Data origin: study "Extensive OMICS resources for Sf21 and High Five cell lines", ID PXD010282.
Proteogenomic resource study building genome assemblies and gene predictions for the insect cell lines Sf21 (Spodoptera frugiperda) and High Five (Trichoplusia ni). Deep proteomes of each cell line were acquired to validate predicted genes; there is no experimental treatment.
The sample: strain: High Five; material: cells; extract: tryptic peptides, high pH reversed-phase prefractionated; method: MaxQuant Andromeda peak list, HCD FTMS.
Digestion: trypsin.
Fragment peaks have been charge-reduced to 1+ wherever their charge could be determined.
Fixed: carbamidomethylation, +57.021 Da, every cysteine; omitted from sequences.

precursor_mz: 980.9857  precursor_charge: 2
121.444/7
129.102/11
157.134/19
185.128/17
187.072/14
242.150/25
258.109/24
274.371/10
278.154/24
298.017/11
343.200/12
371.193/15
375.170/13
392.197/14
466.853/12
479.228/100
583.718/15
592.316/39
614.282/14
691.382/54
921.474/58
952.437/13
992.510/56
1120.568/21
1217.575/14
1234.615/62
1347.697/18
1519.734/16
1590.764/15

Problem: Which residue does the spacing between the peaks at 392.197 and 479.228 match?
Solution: They sit 87.031 apart, and that matches serine (S) (residue mass 87.032).

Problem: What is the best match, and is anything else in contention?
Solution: ALGEAGDLNQATEVISNMK
How sure: 0.95
Alternative assignments: nothing close

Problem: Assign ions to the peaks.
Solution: 278.154: y_2+, 392.197: y_3+, 479.228: y_4+, 592.316: y_5+, 691.382: y_6+, 921.474: y_8+, 992.510: y_9+, 1120.568: y_10+, 1234.615: y_11+, 1347.697: y_12+, 1519.734: y_14+, 185.128: b_2+, 242.150: b_3+, 371.193: b_4+, 614.282: b_7+, 129.102: y_1-H2O+, 375.170: y_3-NH3+, 1217.575: y_11-NH3+, 952.437: b_10-NH3+, 157.134: a_2+, 343.200: a_4+, 187.072: int(GE), 258.109: int(GEA)

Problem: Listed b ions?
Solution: b2, b3, b4 and b7.

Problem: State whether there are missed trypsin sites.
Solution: Missed cleavages: none.

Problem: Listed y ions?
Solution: y2, y3, y4, y5, y6, y8, y9, y10, y11, y12 and y14.